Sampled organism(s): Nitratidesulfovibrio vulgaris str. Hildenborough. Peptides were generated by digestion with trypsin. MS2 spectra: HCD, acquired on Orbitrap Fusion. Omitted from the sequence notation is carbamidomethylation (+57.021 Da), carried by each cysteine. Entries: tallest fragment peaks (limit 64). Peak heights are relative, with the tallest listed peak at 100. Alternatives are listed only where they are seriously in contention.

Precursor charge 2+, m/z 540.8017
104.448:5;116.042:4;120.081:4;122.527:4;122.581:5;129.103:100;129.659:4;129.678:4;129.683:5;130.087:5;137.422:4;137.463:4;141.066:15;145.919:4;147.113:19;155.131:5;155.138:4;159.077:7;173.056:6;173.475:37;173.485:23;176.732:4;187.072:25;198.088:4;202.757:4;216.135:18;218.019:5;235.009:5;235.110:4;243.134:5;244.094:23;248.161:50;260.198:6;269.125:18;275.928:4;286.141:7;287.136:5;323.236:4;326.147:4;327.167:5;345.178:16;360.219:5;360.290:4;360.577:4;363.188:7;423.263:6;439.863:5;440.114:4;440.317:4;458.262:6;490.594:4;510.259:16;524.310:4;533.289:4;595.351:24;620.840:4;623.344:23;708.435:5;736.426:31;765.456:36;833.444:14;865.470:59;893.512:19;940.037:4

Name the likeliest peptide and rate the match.
SKEILFDTK
Posterior probability: 0.99

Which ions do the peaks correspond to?
147.113 (y1+); 248.161 (y2+); 363.188 (y3+); 510.259 (y4+); 623.344 (y5+); 736.426 (y6+); 865.470 (y7+); 216.135 (b2+); 345.178 (b3+); 458.262 (b4+); 833.444 (b7+); 129.103 (y1-H2O+); 130.087 (y1-NH3+); 327.167 (b3-H2O+); 120.081 (F immonium)

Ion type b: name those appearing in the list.
b2, b3, b4 and b7.